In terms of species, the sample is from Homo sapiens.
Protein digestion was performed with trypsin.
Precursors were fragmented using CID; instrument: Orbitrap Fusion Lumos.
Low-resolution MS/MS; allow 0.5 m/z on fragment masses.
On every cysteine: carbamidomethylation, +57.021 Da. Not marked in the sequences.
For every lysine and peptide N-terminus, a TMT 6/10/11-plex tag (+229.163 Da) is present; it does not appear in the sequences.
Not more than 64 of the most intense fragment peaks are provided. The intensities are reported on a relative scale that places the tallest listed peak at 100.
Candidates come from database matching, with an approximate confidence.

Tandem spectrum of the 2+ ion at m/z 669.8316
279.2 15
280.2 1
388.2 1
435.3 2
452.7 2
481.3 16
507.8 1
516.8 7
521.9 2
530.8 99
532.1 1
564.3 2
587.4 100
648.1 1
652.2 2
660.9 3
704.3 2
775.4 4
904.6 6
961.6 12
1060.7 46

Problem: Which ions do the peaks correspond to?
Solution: 279.2 -> y2, 435.3 -> y4, 564.3 -> y5, 660.9 -> p-H2O^2, 775.4 -> b5, 904.6 -> b6, 961.6 -> b7, 1060.7 -> b8

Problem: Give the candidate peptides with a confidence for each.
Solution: GECQAEGVLF - confident, 99%